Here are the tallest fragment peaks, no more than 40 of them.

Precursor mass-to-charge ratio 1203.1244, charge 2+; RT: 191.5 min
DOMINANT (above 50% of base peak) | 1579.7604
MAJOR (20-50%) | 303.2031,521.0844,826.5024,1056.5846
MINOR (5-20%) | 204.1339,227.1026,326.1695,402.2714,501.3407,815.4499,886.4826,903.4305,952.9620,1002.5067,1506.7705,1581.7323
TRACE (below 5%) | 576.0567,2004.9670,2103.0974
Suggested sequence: RFEPTAIAAVC(cam)FTDPEVVVVGK
How sure: 0.90
Other possibilities: none in contention
PTMs: carbamidomethylation on C11 | Formula: C109H173N27O32S | Calculated monoisotopic mass: 2404.2461 Da | Mass error: -4.9 ppm | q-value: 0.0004 | Organism: Pseudomonas putida | Measured neutral mass: 2404.234 Da
Assigned peaks:
204.1339  y(2)
227.1026  internal-EP
303.2031  y(3)
326.1695  internal-PEV
402.2714  y(4)
501.3407  y(5)
815.4499  b(7)
826.5024  y(8)
886.4826  b(8)
903.4305  b(16) 2+
952.9620  b(17) 2+
1002.5067  b(18) 2+
1056.5846  b(10)
1579.7604  b(14)

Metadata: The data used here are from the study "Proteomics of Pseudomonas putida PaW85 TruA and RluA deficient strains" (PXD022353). Sample source (organism): Pseudomonas putida KT2440. Sample details: strain: PaW85 (KT2440 isogenic); material: whole cells; genotype: wild type; medium: M9 glucose + casamino acids; time: mid-log phase. For digestion, trypsin was used. The mass spectrometer used for acquisition was LTQ Orbitrap XL.